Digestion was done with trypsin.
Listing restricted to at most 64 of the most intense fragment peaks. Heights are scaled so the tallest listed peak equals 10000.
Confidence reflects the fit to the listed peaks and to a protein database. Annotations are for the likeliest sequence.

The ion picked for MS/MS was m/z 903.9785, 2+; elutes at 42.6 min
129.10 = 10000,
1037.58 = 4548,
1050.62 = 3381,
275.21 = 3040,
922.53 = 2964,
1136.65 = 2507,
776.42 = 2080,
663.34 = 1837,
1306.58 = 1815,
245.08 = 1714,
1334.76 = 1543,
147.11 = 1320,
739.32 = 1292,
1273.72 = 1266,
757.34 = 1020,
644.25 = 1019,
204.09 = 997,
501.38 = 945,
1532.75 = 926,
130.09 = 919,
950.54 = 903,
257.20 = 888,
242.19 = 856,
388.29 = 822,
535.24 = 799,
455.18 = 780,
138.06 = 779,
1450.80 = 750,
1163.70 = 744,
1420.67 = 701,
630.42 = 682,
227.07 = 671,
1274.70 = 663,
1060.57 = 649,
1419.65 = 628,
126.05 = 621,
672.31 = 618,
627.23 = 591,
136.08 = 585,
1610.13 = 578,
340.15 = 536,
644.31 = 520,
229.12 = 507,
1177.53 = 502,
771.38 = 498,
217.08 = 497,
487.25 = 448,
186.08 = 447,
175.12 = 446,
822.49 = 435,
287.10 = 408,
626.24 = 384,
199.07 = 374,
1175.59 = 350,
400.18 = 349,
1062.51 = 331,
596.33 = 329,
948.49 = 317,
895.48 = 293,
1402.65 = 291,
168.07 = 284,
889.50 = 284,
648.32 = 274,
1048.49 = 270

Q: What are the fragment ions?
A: 147.11 y1 | 275.21 y2 | 388.29 y3 | 501.38 y4 | 630.42 y5 | 922.53 y7 | 1050.62 y8 | 1163.70 y9 | 1334.76 y11 | 245.08 b2 | 644.25 b6 | 757.34 b7 | 1048.49 b9 | 1177.53 b10 | 1306.58 b11 | 1419.65 b12 | 1532.75 b13 | 129.10 y1-H2O | 130.09 y1-NH3 | 257.20 y2-H2O | 227.07 b2-H2O | 340.15 b3-H2O | 455.18 b4-H2O | 626.24 b6-H2O | 627.23 b6-NH3 | 739.32 b7-H2O | 1402.65 b12-NH3 | 217.08 a2 | 229.12 int(DL) | 242.19 int(IK) | 287.10 int(DGN) | 400.18 int(LDGN) | 535.24 int(YEEL) | 136.08 Y immonium | 1420.67 b12 isotope

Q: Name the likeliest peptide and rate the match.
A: EDLDGNIKYEELIKK
How sure: confident, 99%
Alternatives: n/a

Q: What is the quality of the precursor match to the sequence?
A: Referenced to the computed m/z of 903.9778, the error is +0.7 ppm.

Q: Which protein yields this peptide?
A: Putative myosin light chain 1 (A0A3Q0KF84), residues 135 to 149.

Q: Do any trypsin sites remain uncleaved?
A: 2; cleavage was missed after K8 and K14.

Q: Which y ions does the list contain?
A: y1, y2, y3, y4, y5, y7, y8, y9 and y11.